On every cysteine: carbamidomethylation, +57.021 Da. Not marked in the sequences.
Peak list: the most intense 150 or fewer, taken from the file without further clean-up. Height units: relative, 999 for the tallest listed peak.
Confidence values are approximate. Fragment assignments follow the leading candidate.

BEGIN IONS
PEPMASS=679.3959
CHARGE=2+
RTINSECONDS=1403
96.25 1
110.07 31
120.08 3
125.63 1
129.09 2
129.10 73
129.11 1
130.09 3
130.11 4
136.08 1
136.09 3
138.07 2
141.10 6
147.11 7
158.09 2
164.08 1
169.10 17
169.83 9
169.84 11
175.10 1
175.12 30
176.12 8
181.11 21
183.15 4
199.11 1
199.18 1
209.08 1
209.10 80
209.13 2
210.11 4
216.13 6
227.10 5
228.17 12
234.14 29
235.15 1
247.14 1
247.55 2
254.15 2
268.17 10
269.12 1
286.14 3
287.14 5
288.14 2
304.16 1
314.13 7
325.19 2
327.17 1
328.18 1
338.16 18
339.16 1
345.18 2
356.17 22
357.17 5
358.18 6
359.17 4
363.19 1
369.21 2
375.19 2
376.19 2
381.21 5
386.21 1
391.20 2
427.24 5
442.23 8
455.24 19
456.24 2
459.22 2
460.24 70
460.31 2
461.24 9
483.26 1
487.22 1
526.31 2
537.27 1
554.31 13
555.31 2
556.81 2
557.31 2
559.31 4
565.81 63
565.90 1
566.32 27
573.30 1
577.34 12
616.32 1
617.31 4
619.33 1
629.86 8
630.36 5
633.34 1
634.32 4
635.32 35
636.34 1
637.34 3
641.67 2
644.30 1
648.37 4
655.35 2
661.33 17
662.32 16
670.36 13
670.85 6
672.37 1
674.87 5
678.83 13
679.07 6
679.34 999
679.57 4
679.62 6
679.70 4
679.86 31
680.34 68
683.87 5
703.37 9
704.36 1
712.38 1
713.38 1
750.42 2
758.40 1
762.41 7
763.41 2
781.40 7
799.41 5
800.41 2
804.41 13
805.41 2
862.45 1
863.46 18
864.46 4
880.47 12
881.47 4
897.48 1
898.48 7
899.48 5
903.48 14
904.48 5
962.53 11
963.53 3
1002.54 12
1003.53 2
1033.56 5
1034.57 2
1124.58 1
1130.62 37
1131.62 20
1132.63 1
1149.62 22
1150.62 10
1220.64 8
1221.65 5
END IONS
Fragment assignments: 147.11 [y1 +K]; 234.14 [y2 +S]; 381.21 [y3 +F]; 577.34 [y5 +PV]; 648.37 [y6 +A]; 762.41 [y7 +N]; 863.46 [y8 +T]; 962.53 [y9 +V]; 1033.56 [y10 +A]; 1130.62 [y11 +P]; 565.81 [y11 2+]; 629.86 [y12 2+ +K]; 228.17 [b2 +VK]; 129.10 [y1-H2O]; 130.09 [y1-NH3]; 216.13 [y2-H2O]; 556.81 [y11-H2O 2+]; 268.17 [internal PAV]; 269.12 [internal TNA-H2O]; 287.14 [internal TNA]; 369.21 [internal PAVT]; 386.21 [internal AVTN]; 483.26 [internal PAVTN]; 120.08 [immonium F]; 130.11 [y1-H2O isotope]; 235.15 [y2 isotope]; 288.14 [internal TNA isotope]; 566.32 [y11 2+ isotope]; 630.36 [y12 2+ isotope]; 763.41 [y7 isotope]; 864.46 [y8 isotope]; 963.53 [y9 isotope]; 1034.57 [y10 isotope]; 1131.62 [y11 isotope]; 1132.63 [y11 2nd isotope]
Peptide matches:
1) VKPAVTNAPVFSK	99%
PTMs: none
Theoretical neutral mass: 1356.7765 Da
Mass error: +0.5 ppm
Explained intensity: 17%
Cleavages seen: 11 of 12
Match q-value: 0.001
Order taken from the database: P9-V10
Probable second peptide in the scan: HAFVVTGSVPESK, 2+, precursor 679.36. Ions: 209.10 [b2]; 356.17 [b3]; 455.24 [b4]; 460.24 [y4]; 554.31 [b5]; 655.35 [b6]; 703.37 [y7]; 712.38 [b7]; 799.41 [b8]; 804.41 [y8]; 898.48 [b9]; 903.48 [y9]; 1002.54 [y10]; 1124.58 [b11]; 1149.62 [y11]; 1220.64 [y12]

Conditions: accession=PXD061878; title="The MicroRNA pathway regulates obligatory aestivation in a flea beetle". Organism of origin: Psylliodes chrysocephalus. Conditions of this sample: material: whole body, adult females (pool of 4). enzyme=trypsin. Which instrument and fragmentation? Q Exactive and HCD.